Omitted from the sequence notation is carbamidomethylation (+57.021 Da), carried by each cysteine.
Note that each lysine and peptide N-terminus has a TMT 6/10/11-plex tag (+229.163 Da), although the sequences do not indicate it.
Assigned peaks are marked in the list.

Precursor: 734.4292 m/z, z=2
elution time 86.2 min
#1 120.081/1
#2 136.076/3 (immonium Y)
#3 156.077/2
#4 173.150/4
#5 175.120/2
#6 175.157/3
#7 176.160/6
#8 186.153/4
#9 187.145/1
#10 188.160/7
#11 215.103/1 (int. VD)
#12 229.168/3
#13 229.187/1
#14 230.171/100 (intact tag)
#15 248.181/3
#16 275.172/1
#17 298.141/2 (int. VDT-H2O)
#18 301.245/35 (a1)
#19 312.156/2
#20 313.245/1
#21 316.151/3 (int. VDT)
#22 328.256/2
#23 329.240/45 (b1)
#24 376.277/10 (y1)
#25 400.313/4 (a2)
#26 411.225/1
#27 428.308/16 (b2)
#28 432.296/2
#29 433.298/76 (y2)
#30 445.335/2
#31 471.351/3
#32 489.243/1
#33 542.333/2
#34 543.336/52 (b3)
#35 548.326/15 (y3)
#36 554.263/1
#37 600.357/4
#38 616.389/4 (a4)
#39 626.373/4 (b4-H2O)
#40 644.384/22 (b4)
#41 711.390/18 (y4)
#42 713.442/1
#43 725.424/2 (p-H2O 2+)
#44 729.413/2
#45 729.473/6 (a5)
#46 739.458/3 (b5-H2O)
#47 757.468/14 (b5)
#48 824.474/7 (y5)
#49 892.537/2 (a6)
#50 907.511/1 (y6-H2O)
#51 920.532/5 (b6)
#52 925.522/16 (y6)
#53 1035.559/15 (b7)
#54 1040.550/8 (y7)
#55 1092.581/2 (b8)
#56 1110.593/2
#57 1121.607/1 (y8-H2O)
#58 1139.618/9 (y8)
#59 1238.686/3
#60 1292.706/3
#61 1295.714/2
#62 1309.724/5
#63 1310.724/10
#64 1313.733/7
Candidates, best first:
1) VVDTLYDGK | confident
Modifications: only the fixed ones
Calculated mass: 1466.8386 Da
Mass error: +3.5 ppm
Explained intensity: 84%
Cleavages seen: 8 of 8
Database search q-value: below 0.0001
Species: Mus musculus
Neutral mass: 1466.844 Da

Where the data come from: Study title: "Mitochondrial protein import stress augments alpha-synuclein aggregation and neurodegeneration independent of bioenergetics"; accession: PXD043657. Sample species: Mus musculus. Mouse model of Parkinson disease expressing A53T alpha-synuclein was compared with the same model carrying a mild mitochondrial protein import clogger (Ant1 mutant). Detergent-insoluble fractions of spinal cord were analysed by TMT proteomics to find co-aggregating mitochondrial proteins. Recorded for this sample: material: spinal cord, Triton X-100 insoluble fraction; extract: 0.5% Triton X-100 insoluble fraction. Protease used: trypsin. What were the spectra measured on? Orbitrap Fusion Lumos.